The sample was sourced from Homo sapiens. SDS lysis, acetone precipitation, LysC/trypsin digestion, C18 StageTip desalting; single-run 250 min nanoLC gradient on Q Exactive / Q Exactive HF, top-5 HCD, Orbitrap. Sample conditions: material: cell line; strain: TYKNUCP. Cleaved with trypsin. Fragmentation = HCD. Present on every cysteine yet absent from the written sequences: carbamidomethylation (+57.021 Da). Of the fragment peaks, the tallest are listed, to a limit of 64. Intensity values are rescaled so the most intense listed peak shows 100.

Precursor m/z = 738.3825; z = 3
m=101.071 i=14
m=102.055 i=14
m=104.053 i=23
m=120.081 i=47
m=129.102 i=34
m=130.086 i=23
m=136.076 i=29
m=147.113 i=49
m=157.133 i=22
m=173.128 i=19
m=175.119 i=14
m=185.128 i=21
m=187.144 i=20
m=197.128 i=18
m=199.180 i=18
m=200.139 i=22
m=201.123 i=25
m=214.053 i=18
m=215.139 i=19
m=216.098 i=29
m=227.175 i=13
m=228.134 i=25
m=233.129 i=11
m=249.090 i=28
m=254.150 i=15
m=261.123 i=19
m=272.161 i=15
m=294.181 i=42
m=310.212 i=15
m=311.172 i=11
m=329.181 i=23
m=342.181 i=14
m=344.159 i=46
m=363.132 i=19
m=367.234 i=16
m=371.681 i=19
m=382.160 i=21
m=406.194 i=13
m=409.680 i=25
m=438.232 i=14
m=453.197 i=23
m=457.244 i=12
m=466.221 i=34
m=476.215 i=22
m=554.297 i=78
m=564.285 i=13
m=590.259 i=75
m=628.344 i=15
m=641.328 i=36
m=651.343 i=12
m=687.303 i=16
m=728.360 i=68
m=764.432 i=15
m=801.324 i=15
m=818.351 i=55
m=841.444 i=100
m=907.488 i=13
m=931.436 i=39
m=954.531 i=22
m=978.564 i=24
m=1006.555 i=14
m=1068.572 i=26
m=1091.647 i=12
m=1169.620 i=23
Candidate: TM(+15.99)NLNPMILTNILSSPYFK
How sure: 99%
Lower-ranked matches: none
PTMs: oxidation on M2
Elemental formula: C100H161N23O29S2
Theoretical neutral mass: 2212.1272 Da
Error: -0.7 ppm
Cleavages seen: 16 of 18
Protein match: Pre-mRNA-splicing factor 38B (PRPF38B, Q5VTL8)
Protein positions: 55-73
Organism: Homo sapiens
Neutral mass: 2212.126 Da
Stretches of unproven order: T1-M2, P6-M7
Assignments: immonium M = 104.05; immonium F = 120.08; y1-H2O = 129.10; y1-NH3 = 130.09; immonium Y = 136.08; y1 = 147.11; int. LS-CO = 173.13; int. LT-CO = 187.14; int. LT-H2O = 197.13; int. IL-CO = 199.18; int. NL-CO = 200.14; int. LS = 201.12; int. LT = 215.14; int. TN = 216.10; int. IL = 227.18; int. NL = 228.13; int. PY-CO = 233.13; b2 = 249.09; int. PY = 261.12; y2 = 294.18; int. LTN-H2O = 311.17; int. LTN = 329.18; b3 = 363.13; y3 = 457.24; b4 = 476.22; y4 = 554.30; b5 = 590.26; y5 = 641.33; y6 = 728.36; b7-NH3 = 801.32; b7 = 818.35; y7 = 841.44; b8 = 931.44; y8 = 954.53; y9 = 1068.57; y10 = 1169.62